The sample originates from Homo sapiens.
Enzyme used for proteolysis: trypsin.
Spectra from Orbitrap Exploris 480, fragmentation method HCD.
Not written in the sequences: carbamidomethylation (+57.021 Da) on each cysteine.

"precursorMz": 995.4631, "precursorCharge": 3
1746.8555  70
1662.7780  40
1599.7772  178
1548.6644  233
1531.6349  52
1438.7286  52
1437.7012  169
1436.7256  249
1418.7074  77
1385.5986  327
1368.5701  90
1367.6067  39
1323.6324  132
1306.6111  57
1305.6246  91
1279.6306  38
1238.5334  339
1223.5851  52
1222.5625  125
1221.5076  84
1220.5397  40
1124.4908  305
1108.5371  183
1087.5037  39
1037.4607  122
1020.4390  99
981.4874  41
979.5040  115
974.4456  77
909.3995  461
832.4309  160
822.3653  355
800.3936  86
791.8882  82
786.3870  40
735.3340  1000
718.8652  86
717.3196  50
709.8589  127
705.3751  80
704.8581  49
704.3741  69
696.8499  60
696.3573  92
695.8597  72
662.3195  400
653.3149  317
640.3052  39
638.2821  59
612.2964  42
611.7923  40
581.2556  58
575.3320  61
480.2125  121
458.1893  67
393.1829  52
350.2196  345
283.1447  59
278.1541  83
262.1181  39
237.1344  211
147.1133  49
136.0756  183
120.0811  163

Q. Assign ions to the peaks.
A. 147.1133 y(1) | 278.1541 y(2) | 393.1829 y(3) | 480.2125 y(4) | 581.2556 y(5) | 638.2821 y(6) | 735.3340 y(7) | 822.3653 y(8) | 909.3995 y(9) | 1037.4607 y(10) | 1124.4908 y(11) | 1238.5334 y(12) | 1385.5986 y(13) | 1548.6644 y(14) | 237.1344 b(2) | 350.2196 b(3) | 575.3320 b(5) | 704.3741 b(6) | 832.4309 b(8) | 979.5040 b(9) | 1108.5371 b(10) | 611.7923 b(11)²⁺ | 1323.6324 b(12) | 662.3195 b(12)²⁺ | 1436.7256 b(13) | 718.8652 b(13)²⁺ | 1599.7772 b(14) | 800.3936 b(14)²⁺ | 1746.8555 b(15) | 717.3196 y(7)-H2O | 1020.4390 y(10)-NH3 | 1221.5076 y(12)-NH3 | 1367.6067 y(13)-H2O | 1368.5701 y(13)-NH3 | 1531.6349 y(14)-NH3 | 1305.6246 b(12)-H2O | 1306.6111 b(12)-NH3 | 653.3149 b(12)-H2O²⁺ | 1418.7074 b(13)-H2O | 709.8589 b(13)-H2O²⁺ | 791.8882 b(14)-NH3²⁺ | 262.1181 FN internal | 458.1893 PGTSD internal | 120.0811 immonium F | 136.0756 immonium Y | 612.2964 b(11)²⁺ iso1

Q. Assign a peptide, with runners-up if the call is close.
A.
- VHLPQEGAFENTLYFNSQSSPGTSDMK - almost certain, 99%

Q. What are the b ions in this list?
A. b2, b3, b5, b6, b8, b9, b10, b11, b12, b13, b14 and b15.

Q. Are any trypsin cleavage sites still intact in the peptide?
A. There are none.

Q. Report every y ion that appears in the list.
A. y1, y2, y3, y4, y5, y6, y7, y8, y9, y10, y11, y12, y13 and y14.

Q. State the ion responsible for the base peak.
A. Identity of m/z 735.3340: y(7) - the last 7 residues (PGTSDMK), charge 1+.